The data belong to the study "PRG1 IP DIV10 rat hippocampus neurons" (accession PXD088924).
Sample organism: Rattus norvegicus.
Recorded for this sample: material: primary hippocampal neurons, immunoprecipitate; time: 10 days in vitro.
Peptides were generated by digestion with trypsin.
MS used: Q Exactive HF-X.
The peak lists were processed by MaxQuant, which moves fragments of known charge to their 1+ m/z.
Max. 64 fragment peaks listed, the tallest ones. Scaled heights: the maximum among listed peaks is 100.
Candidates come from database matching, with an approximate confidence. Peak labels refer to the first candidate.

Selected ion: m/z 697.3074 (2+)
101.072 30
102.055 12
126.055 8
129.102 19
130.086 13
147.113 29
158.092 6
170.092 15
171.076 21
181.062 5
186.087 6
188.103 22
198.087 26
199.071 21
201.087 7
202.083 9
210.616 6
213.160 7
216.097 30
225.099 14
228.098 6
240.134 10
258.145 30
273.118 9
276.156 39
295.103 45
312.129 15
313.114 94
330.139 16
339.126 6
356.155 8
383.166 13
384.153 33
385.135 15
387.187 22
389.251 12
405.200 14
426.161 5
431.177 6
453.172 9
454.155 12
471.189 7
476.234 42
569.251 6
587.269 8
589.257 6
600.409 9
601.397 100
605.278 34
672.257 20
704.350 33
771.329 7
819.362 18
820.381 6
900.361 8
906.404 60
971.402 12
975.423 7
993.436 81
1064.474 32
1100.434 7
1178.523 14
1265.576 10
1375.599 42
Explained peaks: 147.113 y1, 276.156 y2, 405.200 y3, 476.234 y4, 605.278 y5, 704.350 y6, 819.362 y7, 906.404 y8, 993.436 y9, 1064.474 y10, 1178.523 y11, 216.097 b2, 330.139 b3, 129.102 y1-H2O, 130.086 y1-NH3, 258.145 y2-H2O, 387.187 y3-H2O, 587.269 y5-H2O, 975.423 y9-H2O, 198.087 b2-H2O, 199.071 b2-NH3, 312.129 b3-H2O, 313.114 b3-NH3, 383.166 b4-H2O, 384.153 b4-NH3, 471.189 b5-NH3, 672.257 b7-H2O, 771.329 b8-H2O, 900.361 b9-H2O, 971.402 b10-H2O, 1100.434 b11-H2O, 101.072 a1, 188.103 a2, 158.092 NA-CO internal, 186.087 NA internal, 201.087 EA internal, 202.083 SN internal, 273.118 SNA internal, 431.177 SDVE internal, 102.055 imm(E)
Interpretation: QSNASSDVEAEEK [confident]
Mods: none | Elemental formula: C54H88N16O27 | Matched intensity: 71% | Backbone bonds with an ion: 11 of 12 | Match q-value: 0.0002 | Organism: Rattus norvegicus | Residues whose order the peaks leave open: Q1-S2